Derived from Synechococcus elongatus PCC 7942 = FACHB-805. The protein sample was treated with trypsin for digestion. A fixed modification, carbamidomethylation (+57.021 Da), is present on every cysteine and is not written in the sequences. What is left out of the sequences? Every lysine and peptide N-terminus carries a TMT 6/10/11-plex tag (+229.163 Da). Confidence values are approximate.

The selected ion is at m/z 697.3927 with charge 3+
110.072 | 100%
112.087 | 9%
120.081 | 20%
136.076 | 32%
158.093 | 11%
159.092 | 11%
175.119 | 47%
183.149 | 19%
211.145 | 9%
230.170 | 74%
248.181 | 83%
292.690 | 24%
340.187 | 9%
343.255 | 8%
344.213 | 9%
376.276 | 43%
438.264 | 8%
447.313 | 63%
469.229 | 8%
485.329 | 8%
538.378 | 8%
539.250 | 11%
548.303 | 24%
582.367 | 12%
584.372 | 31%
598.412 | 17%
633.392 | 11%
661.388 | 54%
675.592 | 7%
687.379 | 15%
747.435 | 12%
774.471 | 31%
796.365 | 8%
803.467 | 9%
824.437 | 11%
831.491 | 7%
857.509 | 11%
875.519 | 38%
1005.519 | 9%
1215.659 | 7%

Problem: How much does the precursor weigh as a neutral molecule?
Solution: M = (m/z − 1.00728) × 3 = 2089.156 Da.

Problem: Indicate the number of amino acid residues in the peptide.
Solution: 14 residues.

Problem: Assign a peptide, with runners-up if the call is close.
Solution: NFGLLTPIEEYHAK
Confidence: 0.99

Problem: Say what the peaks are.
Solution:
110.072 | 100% imm H
112.087 | 9% none
120.081 | 20% imm F
136.076 | 32% imm Y
158.093 | 11% none
159.092 | 11% none
175.119 | 47% none
183.149 | 19% internal PI-CO
211.145 | 9% internal PI
230.170 | 74% tag ion
248.181 | 83% none
292.690 | 24% y3++
340.187 | 9% internal PIE
343.255 | 8% none
344.213 | 9% b1
376.276 | 43% y1
438.264 | 8% none
447.313 | 63% y2
469.229 | 8% internal PIEE
485.329 | 8% none
538.378 | 8% none
539.250 | 11% none
548.303 | 24% b3
582.367 | 12% none
584.372 | 31% y3
598.412 | 17% none
633.392 | 11% a4
661.388 | 54% b4
675.592 | 7% none
687.379 | 15% none
747.435 | 12% y4
774.471 | 31% b5
796.365 | 8% none
803.467 | 9% none
824.437 | 11% none
831.491 | 7% none
857.509 | 11% b6-H2O
875.519 | 38% b6
1005.519 | 9% y6
1215.659 | 7% y8